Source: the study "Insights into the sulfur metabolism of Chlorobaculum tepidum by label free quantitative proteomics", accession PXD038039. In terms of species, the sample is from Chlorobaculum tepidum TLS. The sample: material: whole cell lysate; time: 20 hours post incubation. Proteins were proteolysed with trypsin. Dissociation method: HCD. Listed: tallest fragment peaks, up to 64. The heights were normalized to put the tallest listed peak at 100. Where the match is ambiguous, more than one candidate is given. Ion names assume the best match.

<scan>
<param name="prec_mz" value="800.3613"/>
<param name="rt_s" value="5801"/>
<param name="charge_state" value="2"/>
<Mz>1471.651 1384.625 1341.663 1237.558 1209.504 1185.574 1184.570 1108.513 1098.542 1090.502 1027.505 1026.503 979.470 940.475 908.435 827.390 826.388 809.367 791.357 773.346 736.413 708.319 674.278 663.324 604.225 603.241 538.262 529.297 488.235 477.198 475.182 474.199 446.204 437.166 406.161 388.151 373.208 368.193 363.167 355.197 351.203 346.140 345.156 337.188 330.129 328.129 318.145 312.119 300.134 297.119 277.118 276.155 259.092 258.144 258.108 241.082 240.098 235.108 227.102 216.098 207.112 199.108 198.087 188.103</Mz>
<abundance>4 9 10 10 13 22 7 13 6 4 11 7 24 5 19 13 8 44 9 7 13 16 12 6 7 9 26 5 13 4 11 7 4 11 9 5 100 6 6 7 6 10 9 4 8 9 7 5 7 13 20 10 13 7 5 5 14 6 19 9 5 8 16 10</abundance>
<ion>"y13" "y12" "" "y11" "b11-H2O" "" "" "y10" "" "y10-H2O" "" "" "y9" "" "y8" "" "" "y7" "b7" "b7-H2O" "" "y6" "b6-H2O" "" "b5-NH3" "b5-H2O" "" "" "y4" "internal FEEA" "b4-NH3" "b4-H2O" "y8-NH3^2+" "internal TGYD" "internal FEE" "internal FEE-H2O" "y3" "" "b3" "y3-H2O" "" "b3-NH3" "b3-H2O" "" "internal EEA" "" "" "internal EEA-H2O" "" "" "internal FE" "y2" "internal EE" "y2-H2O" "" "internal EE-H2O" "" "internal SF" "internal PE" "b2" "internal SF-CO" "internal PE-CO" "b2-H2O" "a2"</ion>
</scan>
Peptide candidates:
  QSFEEAVTGYDPEK	0.99
Formula: C70H102N16O27; Share of listed intensity explained: 72%; Cleavages seen: 11 of 13; Protein: Glutamate synthase, small subunit, putative (CT0282, Q8KFP0); Taxon: Chlorobaculum tepidum; Neutral mass: 1598.708 Da
Probable co-eluting peptide: EQGVSASIYGSMVNR (2+), giving b2 258.11, y6 663.32, y7 826.39, y9 1026.50, y11 1184.57